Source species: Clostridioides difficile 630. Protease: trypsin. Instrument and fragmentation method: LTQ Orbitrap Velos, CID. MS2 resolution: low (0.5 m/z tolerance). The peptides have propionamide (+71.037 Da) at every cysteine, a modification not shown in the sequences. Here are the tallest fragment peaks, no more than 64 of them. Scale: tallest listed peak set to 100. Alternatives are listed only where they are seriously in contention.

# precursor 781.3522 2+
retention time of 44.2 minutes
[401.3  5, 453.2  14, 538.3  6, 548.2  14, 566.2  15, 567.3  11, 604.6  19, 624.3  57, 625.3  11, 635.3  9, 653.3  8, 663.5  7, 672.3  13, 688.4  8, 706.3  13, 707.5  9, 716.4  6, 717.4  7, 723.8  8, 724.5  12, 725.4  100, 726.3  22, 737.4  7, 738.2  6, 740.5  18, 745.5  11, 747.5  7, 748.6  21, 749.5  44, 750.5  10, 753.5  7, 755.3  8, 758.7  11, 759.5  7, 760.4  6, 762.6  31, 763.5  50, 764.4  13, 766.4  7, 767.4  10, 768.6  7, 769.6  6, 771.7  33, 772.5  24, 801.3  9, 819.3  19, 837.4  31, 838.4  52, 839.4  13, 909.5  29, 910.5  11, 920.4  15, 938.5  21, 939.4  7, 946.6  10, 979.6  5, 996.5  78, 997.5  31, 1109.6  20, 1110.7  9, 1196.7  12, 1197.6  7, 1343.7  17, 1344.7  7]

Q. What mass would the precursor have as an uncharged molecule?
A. 1560.690 Da, where the mass equals 2 times (m/z − 1.00728).

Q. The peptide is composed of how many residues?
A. The peptide has 14 residues.

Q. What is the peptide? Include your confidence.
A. AM[+15.9949]M[+15.9949]SLSAITGNYDR, probability 99%

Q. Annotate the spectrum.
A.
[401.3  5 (none), 453.2  14 (b4 or y3), 538.3  6 (a5), 548.2  14 (b5-H2O), 566.2  15 (b5), 567.3  11 (y4), 604.6  19 (none), 624.3  57 (y5), 625.3  11 (none), 635.3  9 (b6-H2O), 653.3  8 (b6), 663.5  7 (y12-H2O^2), 672.3  13 (y12^2), 688.4  8 (none), 706.3  13 (b7-H2O), 707.5  9 (none), 716.4  6 (none), 717.4  7 (none), 723.8  8 (none), 724.5  12 (b7), 725.4  100 (y6), 726.3  22 (y6 isotope), 737.4  7 (none), 738.2  6 (none), 740.5  18 (none), 745.5  11 (none), 747.5  7 (none), 748.6  21 (none), 749.5  44 (none), 750.5  10 (none), 753.5  7 (none), 755.3  8 (none), 758.7  11 (none), 759.5  7 (none), 760.4  6 (none), 762.6  31 (none), 763.5  50 (none), 764.4  13 (none), 766.4  7 (none), 767.4  10 (none), 768.6  7 (none), 769.6  6 (none), 771.7  33 (none), 772.5  24 (none), 801.3  9 (none), 819.3  19 (b8-H2O), 837.4  31 (b8), 838.4  52 (y7), 839.4  13 (y7 isotope), 909.5  29 (y8), 910.5  11 (y8 isotope), 920.4  15 (b9-H2O), 938.5  21 (b9), 939.4  7 (b9 isotope), 946.6  10 (none), 979.6  5 (y9-NH3), 996.5  78 (y9), 997.5  31 (y9 isotope), 1109.6  20 (y10), 1110.7  9 (y10 isotope), 1196.7  12 (y11), 1197.6  7 (y11 isotope), 1343.7  17 (y12), 1344.7  7 (y12 isotope)]

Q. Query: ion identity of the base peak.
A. m/z 725.4 is y6: the last 6 residues (TGNYDR), charge 1+.

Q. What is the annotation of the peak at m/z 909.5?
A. mz=909.5; ion=y8; description=the last 8 residues (AITGNYDR), charge 1+